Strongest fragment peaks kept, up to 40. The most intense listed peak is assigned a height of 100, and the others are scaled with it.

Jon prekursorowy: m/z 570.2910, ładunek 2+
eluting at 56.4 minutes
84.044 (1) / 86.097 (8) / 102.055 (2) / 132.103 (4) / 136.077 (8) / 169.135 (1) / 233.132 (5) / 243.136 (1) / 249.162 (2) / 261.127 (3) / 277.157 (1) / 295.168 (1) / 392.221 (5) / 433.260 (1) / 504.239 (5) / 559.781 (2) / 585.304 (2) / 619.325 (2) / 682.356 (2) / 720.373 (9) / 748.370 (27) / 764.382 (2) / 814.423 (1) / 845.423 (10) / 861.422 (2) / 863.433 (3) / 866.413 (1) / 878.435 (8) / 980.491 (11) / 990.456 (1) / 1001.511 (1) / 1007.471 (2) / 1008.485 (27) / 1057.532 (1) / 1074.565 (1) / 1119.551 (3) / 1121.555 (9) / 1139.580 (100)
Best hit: YLREGEPYL
Estimated confidence: 99%
Alternatives: none found
Elemental formula: C53H78N12O16 | Explained intensity: 81% | Bonds covered: 6 of 8 | Organism: Homo sapiens
Assignments: 132.103 -> y1 | 295.168 -> y2 | 392.221 -> y3 | 863.433 -> y7 | 277.157 -> b2 | 433.260 -> b3 | 619.325 -> b5 | 748.370 -> b6 | 845.423 -> b7 | 1008.485 -> b8 | 249.162 -> a2 | 720.373 -> a6 | 980.491 -> a8 | 1139.580 -> prec | 84.044 -> immonium E-H2O | 86.097 -> immonium L/I | 102.055 -> immonium E | 136.077 -> immonium Y

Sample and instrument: Sample from Homo sapiens. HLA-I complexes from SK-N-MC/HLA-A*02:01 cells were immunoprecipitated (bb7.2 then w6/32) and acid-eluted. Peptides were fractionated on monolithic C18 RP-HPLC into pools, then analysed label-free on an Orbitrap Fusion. Recorded for this sample: run type: fraction series; strain: SK-N-MC expressing HLA-A*02:01; material: cells; health: Ewing sarcoma; treatment: untreated; extract: HLA class I peptides (bb7.2 immunoprecipitation); fraction: 10. No protease step here; the peptides were measured undigested. Note that the instrument was Orbitrap Fusion.